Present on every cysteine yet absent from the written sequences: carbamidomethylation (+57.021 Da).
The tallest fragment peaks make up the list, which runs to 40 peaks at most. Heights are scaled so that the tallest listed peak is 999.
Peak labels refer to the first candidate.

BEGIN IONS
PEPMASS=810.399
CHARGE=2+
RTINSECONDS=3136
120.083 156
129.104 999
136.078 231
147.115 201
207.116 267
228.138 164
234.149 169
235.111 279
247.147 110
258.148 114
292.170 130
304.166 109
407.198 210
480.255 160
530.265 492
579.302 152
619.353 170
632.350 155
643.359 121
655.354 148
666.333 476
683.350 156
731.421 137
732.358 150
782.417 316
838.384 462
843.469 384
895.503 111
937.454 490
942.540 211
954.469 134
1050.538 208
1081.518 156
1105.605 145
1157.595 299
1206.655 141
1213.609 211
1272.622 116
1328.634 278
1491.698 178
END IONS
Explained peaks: {"y1 +K": 147.115, "y4 +GFE": 480.255, "y5 +W": 666.333, "y7 +GD": 838.384, "y8 +V": 937.454, "y9 +I": 1050.538, "y10 +Y": 1213.609, "y11 +D": 1328.634, "y12 +Y": 1491.698, "b2 +KY": 292.170, "b3 +D": 407.198, "b5 +YI": 683.350, "b6 +V": 782.417, "b8 +GD": 954.469, "y1-18": 129.104, "y2-18": 258.148, "a5": 655.354, "imm(F)": 120.083, "imm(Y)": 136.078}
Plausible peptides:
  KYDYIVGDWGFEK (confident)
PTMs: none | Matched intensity: 57% | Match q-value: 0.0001 | Species: Brochothrix thermosphacta | Observed mass: 1618.783 Da
Further peaks fit a co-eluting peptide: LNGETYVSLIPEER [z=2] - b2 228.138, y2 304.166, y4 530.265, y7 843.469, y8 942.540, y9 1105.605, y10 1206.655

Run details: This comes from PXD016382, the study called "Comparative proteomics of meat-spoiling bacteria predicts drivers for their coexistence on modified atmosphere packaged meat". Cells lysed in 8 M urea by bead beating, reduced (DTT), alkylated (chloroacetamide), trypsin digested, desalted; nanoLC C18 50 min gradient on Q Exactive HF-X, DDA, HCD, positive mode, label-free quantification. The sample: material: bacterial cells; medium: meat simulation medium; time: exponential growth phase. Peptides were generated by digestion with trypsin. Fragmentation by HCD; spectra measured on Q Exactive HF-X.